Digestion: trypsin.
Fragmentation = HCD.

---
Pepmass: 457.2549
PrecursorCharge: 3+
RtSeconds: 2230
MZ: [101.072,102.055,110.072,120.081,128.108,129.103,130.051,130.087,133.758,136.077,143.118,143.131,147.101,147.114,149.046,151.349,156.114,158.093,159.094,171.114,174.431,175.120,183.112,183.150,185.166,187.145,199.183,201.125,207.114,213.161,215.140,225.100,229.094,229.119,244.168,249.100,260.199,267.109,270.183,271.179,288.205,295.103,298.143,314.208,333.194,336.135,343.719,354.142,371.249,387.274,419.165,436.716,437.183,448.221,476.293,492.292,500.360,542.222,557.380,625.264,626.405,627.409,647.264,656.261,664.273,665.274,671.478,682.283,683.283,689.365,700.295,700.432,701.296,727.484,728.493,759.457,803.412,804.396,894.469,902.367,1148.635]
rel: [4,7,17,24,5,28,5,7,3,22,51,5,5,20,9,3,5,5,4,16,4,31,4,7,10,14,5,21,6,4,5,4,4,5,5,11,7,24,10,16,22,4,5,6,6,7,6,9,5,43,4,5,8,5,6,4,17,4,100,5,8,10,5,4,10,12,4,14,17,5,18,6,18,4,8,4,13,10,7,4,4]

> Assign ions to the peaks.
a1+ 102.055, imm. H 110.072, internal-GI-CO 143.118, y1-NH3+ 158.093, internal-GI 171.114, y1+ 175.120, internal-LV-CO 185.166, internal-LV 213.161, internal-HS 225.100, b2-H2O+ 249.100, b2+ 267.109, internal-GLV 270.183, y2-NH3+ 271.179, y2+ 288.205, b3-H2O+ 336.135, b3+ 354.142, y3+ 387.274, b4-H2O+ 437.183, y4+ 500.360, b5+ 542.222, y5+ 557.380, b6-H2O+ 625.264, b7-H2O+ 682.283, b7+ 700.295, y7+ 727.484

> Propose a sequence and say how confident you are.
1) EHSTSTGIGLVLR [very strong]

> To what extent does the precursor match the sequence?
theoretical_mz=457.2527; error=+4.9 ppm.

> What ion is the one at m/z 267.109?
m/z 267.109 is b2+: the first 2 residues (EH), charge 1+.